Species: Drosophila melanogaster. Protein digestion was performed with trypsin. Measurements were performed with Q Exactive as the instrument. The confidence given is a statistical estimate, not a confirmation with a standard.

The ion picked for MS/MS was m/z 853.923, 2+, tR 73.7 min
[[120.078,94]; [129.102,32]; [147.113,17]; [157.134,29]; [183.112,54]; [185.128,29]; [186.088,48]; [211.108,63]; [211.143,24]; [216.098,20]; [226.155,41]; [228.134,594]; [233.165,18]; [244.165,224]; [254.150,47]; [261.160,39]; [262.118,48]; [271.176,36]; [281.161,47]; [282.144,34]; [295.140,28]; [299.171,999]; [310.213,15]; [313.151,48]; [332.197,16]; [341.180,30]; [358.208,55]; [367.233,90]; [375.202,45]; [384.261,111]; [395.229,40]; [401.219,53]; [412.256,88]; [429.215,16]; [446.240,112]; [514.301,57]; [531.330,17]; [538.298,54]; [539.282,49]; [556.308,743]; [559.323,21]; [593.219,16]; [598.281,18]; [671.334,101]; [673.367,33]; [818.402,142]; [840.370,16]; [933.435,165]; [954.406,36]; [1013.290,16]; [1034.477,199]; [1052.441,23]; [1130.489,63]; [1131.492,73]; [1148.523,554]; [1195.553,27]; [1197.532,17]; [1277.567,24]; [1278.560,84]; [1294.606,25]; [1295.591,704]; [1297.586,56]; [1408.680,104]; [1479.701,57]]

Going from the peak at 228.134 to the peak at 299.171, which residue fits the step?
The gap equals 71.037 and corresponds to alanine (A), which has a residue mass of 71.037.

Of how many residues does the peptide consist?
A total of 15 residues.

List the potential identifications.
{"LNALFNTDFDPTNPK": "99%"}

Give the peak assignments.
129.102: y1-H2O | 147.113: y1 | 157.134: int AL-CO | 185.128: int AL | 186.088: int NA | 211.108: b2-NH3 | 216.098: int NT | 226.155: y2-H2O | 228.134: b2 | 233.165: int LF-CO | 244.165: y2 | 261.160: int LF | 262.118: int FN | 271.176: a3 | 281.161: b3-H2O | 282.144: b3-NH3 | 295.140: int PTN-H2O | 299.171: b3 | 313.151: int PTN | 332.197: int ALF | 341.180: y3-NH3 | 358.208: y3 | 375.202: int LFN | 384.261: a4 | 395.229: b4-NH3 | 412.256: b4 | 446.240: int NALF | 531.330: a5 | 538.298: y5-H2O | 539.282: y5-NH3 | 556.308: y5 | 559.323: b5 | 671.334: y6 | 673.367: b6 | 818.402: y7 | 933.435: y8 | 1034.477: y9 | 1131.492: y10-NH3 | 1148.523: y10 | 1278.560: y11-NH3 | 1295.591: y11 | 1408.680: y12 | 1479.701: y13